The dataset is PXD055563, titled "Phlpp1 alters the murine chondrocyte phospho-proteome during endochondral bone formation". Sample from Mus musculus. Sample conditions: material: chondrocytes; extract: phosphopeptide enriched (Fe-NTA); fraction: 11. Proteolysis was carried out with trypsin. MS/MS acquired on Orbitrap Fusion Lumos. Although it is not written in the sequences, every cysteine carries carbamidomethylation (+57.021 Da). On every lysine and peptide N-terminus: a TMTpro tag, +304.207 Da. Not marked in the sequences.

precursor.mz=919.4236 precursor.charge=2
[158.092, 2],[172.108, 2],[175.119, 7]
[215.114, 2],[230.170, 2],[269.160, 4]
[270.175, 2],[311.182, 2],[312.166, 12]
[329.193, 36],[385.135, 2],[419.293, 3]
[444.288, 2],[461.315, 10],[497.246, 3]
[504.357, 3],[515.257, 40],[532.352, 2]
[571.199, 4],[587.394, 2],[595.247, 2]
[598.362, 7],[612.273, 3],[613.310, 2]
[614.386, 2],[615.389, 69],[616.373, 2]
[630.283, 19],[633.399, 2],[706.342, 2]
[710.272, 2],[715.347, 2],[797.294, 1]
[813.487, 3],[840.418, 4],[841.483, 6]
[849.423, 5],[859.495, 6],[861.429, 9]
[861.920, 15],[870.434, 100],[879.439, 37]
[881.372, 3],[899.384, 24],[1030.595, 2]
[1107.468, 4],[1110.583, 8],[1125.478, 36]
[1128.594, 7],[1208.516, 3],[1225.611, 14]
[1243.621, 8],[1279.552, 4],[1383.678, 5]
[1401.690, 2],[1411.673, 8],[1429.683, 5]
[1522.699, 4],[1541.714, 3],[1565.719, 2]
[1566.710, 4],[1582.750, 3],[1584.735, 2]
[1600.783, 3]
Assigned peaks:
175.12 → y1 +R
329.19 → y3 +PG
515.26 → y5 +GE
630.28 → y6 +D
899.38 → y9 +PGD
1125.48 → y11 +PE
461.32 → b1 +R
532.35 → b2 +A
158.09 → y1-NH3
215.11 → y2-NH3
311.18 → y3-H2O
312.17 → y3-NH3
497.25 → y5-H2O
612.27 → y6-H2O
881.37 → y9-H2O
1107.47 → y11-H2O
1208.52 → y12-H3PO4
1279.55 → y13-H3PO4
615.39 → b3-H3PO4
841.48 → b5-H3PO4
1110.58 → b8-H3PO4
1225.61 → b9-H3PO4
613.31 → b9-H3PO4(2+)
1411.67 → b11-H3PO4
706.34 → b11-H3PO4(2+)
504.36 → a2
870.43 → p-H3PO4(2+)
385.14 → internal-PGDD
571.20 → internal-PGDDGE
Hits:
1. RAT[Phospho]PEPGDDGEPGR [0.99]
Modifications: phosphorylation on T3 | Monoisotopic mass: 1836.8328 Da | Explained intensity: 72% | Measured neutral mass: 1836.833 Da